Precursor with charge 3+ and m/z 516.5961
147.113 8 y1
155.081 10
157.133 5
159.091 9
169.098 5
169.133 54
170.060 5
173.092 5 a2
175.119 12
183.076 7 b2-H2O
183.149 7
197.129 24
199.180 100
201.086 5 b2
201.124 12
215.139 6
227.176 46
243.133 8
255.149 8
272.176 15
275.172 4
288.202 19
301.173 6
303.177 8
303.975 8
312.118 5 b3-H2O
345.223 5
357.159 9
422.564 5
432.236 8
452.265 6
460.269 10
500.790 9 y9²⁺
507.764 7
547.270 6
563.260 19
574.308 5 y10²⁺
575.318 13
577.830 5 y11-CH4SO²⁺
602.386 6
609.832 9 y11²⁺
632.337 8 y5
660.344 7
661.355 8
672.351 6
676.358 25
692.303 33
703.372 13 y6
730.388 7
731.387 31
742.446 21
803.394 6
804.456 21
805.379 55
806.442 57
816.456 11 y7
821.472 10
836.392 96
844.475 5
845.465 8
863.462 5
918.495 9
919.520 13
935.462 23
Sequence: EAEAM[Oxidation]ALLAEAERK (highly likely, 90%)
Monoisotopic mass: 1546.7661 Da
Mass error: +0.2 ppm
Backbone bonds with an ion: 8 of 13
Organism: Bos taurus
Observed mass: 1546.766 Da
Order taken from the database: E1-A2, A6-L7, E10-R13

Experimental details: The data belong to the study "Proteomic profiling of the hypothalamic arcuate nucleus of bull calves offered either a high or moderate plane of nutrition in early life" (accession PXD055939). organism=Bos taurus. Sample details: material: hypothalamic arcuate nucleus. Digestion protease: trypsin. Precursors were fragmented using HCD; instrument: Q Exactive HF.